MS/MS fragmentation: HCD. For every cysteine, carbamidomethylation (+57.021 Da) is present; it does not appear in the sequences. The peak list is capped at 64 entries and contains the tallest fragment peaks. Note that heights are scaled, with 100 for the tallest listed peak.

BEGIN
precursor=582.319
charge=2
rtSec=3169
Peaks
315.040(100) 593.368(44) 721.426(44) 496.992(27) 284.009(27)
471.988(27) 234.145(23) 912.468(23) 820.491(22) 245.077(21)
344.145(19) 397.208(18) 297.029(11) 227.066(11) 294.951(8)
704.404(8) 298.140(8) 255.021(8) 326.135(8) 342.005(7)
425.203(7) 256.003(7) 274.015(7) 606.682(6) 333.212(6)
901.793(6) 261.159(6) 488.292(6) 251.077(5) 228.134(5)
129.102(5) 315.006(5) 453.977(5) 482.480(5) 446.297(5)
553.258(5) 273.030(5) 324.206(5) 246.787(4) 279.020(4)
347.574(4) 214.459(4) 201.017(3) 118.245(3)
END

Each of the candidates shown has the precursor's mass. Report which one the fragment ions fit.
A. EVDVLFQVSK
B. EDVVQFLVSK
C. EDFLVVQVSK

EDVVQFLVSK (B). The number of matched b and y ions is 5 for A, 8 for B and 3 for C.

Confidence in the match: 99%
Assigned peaks: {"234.15": "y2", "333.21": "y3", "446.30": "y4", "593.37": "y5", "721.43": "y6", "820.49": "y7", "245.08": "b2", "344.15": "b3", "129.10": "y1-H2O", "704.40": "y6-NH3", "227.07": "b2-H2O", "326.14": "b3-H2O", "425.20": "b4-H2O", "553.26": "b5-H2O", "228.13": "internal VQ", "261.16": "internal FL"}